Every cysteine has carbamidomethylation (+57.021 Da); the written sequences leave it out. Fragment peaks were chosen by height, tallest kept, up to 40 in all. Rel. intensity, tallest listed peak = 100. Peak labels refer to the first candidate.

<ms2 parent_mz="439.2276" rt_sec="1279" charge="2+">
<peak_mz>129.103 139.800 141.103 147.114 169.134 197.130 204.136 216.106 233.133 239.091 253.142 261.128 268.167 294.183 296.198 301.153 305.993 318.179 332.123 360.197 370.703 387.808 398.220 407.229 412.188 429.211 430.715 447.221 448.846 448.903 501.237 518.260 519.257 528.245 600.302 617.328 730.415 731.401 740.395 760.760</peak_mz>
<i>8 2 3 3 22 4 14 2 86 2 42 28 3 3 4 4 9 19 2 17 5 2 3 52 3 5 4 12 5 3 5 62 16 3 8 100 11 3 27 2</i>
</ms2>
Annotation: 129.103 = y_1-H2O, 147.114 = y_1, 197.130 = b_2-CH4SO, 204.136 = y_2, 233.133 = a_2, 261.128 = b_2, 296.198 = b_3-CH4SO, 301.153 = y_3-NH3, 318.179 = y_3, 360.197 = b_3, 407.229 = precursor-CH4SO^2, 429.211 = y_4-H2O, 430.715 = precursor-NH3^2, 447.221 = y_4, 501.237 = y_5-NH3, 518.260 = y_5, 600.302 = y_6-NH3, 617.328 = y_6, 730.415 = y_7
Candidate: M(ox)LVAENGK
Certainty: secure, 99%
Runners-up: none in contention
Modifications: oxidation on M1 | Chemical formula: C36H64N10O13S | Monoisotopic mass: 876.4375 Da | Precursor error: +3.6 ppm | Share of listed intensity explained: 73% | Protein: Cyclin-D1-binding protein 1 (CCNDBP1, O95273) | Residues: 260-267 | Organism: Homo sapiens | Precursor neutral mass: 876.441 Da | Order not fixed by the main ion series: none

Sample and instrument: Source organism: Homo sapiens. Protease used: trypsin. These are HCD spectra.